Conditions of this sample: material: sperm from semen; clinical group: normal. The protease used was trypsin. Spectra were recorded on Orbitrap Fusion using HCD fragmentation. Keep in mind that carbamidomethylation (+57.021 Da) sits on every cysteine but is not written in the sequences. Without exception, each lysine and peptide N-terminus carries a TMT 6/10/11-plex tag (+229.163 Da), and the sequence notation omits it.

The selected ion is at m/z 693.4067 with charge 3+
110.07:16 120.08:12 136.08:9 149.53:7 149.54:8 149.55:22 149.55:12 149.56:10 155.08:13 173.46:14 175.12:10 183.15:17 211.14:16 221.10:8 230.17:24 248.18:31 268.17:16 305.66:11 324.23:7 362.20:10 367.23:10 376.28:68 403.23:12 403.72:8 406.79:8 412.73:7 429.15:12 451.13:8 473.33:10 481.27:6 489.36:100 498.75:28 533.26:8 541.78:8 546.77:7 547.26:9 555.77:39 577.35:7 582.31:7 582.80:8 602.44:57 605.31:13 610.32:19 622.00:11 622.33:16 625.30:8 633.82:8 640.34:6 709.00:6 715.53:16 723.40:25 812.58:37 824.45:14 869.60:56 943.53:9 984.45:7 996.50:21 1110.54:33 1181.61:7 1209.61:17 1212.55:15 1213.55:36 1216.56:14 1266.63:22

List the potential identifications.
HNELTGDNVGPLILK - 0.99

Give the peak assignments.
110.07 [imm. H] | 155.08 [int. GP] | 183.15 [int. PL-CO] | 211.14 [int. PL] | 230.17 [cleaved tag] | 268.17 [int. GPL] | 305.66 [b3++] | 324.23 [int. PLI] | 362.20 [b4++] | 367.23 [b1] | 376.28 [y1] | 403.72 [b5-H2O++] | 406.79 [y5++] | 412.73 [b5++] | 481.27 [b2] | 489.36 [y2] | 498.75 [b7++] | 546.77 [b8-H2O++] | 547.26 [b8-NH3++] | 555.77 [b8++] | 602.44 [y3] | 605.31 [b9++] | 610.32 [b3] | 625.30 [b10-NH3++] | 633.82 [b10++] | 715.53 [y4] | 723.40 [b4] | 812.58 [y5] | 824.45 [b5] | 869.60 [y6] | 996.50 [b7] | 1110.54 [b8] | 1181.61 [a9] | 1209.61 [b9] | 1266.63 [b10]

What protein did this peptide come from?
CDGSH iron-sulfur domain-containing protein 2 (CISD2, Q8N5K1), residues 117 to 131.

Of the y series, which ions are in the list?
y1, y2, y3, y4, y5 and y6.